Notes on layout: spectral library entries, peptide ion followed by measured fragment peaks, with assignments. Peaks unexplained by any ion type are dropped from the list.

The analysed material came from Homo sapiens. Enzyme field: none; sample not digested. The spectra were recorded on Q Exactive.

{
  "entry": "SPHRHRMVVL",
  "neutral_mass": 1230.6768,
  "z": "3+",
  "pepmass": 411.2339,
  "mz": [132.102, 157.097, 185.093, 231.171, 382.221, 386.209, 455.772, 492.753, 564.316, 902.458, 973.526, 1001.520, 1047.600, 1072.593, 1100.589, 1144.655],
  "intensity": [17, 3, 4, 2, 5, 5, 2, 5, 2, 23, 76, 100, 37, 90, 41, 10],
  "label": ["y1", "a2", "b2", "y2", "y9(3+)", "b6(2+)", "y7(2+)", "b8-NH3(2+)", "y9-NH3(2+)", "b7", "a8", "b8", "y8", "a9", "b9", "y9"]
}
Assignment confidence: 99%

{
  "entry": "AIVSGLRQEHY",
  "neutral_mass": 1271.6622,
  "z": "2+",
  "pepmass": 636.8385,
  "mz": [136.076, 157.134, 185.129, 284.197, 301.128, 319.140, 535.776, 697.436, 732.340, 845.427, 902.443, 954.539, 972.455, 989.478, 1063.601, 1088.548, 1091.595, 1201.627, 1272.671],
  "intensity": [2, 19, 18, 4, 1, 6, 1, 2, 3, 1, 14, 28, 3, 55, 10, 74, 20, 7, 100],
  "label": ["imm Y", "a2", "b2", "b3", "y2-H2O", "y2", "y9-H2O(2+)", "b7", "y5", "y6", "y7", "b9", "y8-NH3", "y8", "a10", "y9", "b10", "y10", "p"]
}
Assignment confidence: 99%

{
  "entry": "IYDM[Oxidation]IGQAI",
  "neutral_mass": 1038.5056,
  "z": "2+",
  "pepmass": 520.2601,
  "mz": [132.102, 136.076, 185.129, 203.139, 249.160, 257.124, 277.155, 299.172, 376.154, 392.182, 426.133, 446.209, 539.217, 588.303, 624.305, 645.323, 652.299, 709.322, 773.384, 837.379, 844.421, 908.423],
  "intensity": [100, 11, 8, 71, 22, 11, 7, 7, 16, 23, 29, 6, 61, 7, 49, 13, 31, 45, 19, 24, 15, 10],
  "label": ["y1", "imm Y", "y2-H2O", "y2", "a2", "GQA internal", "b2", "IGQ internal", "DM[Oxidation]I internal", "b3", "YDM[Oxidation] internal", "M[Oxidation]IGQ internal", "b4", "b5-CH4SO", "a5", "b6-CH4SO", "b5", "b6", "b7-CH4SO", "b7", "b8-CH4SO", "b8"]
}
Assignment confidence: 99%

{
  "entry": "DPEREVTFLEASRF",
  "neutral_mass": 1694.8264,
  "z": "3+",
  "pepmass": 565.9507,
  "mz": [166.086, 185.091, 215.139, 221.128, 233.165, 243.134, 249.123, 261.160, 322.184, 409.220, 444.221, 480.256, 512.244, 591.288, 609.299, 611.311, 627.271, 698.342, 722.383, 726.342, 809.378, 827.388, 869.449, 946.460, 956.446, 974.457, 1087.547],
  "intensity": [6, 2, 5, 5, 9, 5, 4, 5, 3, 13, 4, 51, 3, 13, 100, 3, 10, 12, 52, 14, 38, 47, 19, 10, 9, 66, 5],
  "label": ["y1", "a2", "LE-CO internal", "TF-CO internal", "FL-CO internal", "LE internal", "TF internal", "FL internal", "y2", "y3", "EASR internal", "y4", "PERE internal", "y5-H2O", "y5", "PEREV internal", "b5", "a6", "y6", "b6", "b7-H2O", "b7", "y7", "a8", "b8-H2O", "b8", "b9"]
}
Assignment confidence: 99%